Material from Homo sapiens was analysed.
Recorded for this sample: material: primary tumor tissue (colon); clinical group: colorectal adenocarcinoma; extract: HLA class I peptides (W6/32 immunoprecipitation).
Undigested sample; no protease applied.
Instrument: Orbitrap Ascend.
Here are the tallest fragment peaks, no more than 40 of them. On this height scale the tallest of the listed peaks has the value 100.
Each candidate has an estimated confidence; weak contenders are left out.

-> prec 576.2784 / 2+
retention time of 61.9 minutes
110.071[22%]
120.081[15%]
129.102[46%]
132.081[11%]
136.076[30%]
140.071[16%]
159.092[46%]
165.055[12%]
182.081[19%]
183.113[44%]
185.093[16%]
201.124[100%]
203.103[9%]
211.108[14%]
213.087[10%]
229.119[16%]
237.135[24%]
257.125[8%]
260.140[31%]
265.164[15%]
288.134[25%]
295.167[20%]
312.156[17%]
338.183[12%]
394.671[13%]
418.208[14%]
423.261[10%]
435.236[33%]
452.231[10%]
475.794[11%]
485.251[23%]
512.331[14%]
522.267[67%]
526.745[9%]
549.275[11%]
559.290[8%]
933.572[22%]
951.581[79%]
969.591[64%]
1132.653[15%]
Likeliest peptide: TVTWDPNRY (98%)
Modifications: none | Molecular formula: C52H74N14O16 | Calculated monoisotopic mass: 1150.5407 Da | Intensity explained: 28% | Backbone bonds with an ion: 5 of 8 | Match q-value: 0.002 | Source protein: Interleukin-17F (IL17F, Q96PD4) | Species: Homo sapiens | Neutral mass: 1150.542 Da
Assigned peaks: immonium Y = 136.08, immonium W = 159.09, y(1) = 182.08, b(2)-H2O = 183.11, b(2) = 201.12, y(2) = 338.18, y(3) = 452.23, y(4) = 549.28